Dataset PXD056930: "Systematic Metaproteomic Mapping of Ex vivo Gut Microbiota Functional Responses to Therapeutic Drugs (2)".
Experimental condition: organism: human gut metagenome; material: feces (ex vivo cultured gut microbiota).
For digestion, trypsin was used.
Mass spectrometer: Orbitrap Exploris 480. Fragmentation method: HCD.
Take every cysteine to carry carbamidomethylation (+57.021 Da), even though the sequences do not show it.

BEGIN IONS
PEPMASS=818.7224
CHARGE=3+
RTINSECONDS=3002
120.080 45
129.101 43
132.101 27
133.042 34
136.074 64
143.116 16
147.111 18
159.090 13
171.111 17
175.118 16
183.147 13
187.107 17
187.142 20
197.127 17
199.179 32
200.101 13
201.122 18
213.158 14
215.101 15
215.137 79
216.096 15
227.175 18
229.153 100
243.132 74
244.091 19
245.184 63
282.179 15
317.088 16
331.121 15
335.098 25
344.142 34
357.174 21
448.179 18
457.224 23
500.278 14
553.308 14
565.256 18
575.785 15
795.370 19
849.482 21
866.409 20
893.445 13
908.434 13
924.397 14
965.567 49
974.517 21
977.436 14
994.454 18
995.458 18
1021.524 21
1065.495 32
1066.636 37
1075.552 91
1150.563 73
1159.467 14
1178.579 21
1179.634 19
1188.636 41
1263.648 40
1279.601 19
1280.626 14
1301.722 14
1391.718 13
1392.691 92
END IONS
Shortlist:
* TNDAAGDGTTTATVLAQAMVTEGMK - highly likely
Theoretical neutral mass: 2453.1414 Da
Precursor error: +1.6 ppm
Cleavages seen: 9 of 24
Neutral mass: 2453.145 Da
Residues the ladder does not order: T1-N2, A4-V14, M19-V20, T21-M24
Assigned peaks: y1-H2O at 129.10; y10 at 1065.50; y11 at 1178.58; y8 at 866.41; y7 at 795.37; y9 M+1 at 995.46; y9 at 994.45; y5 at 565.26; y1 at 147.11; b3 at 331.12; b2 at 216.10; y9-NH3 at 977.44; b13-H2O at 1159.47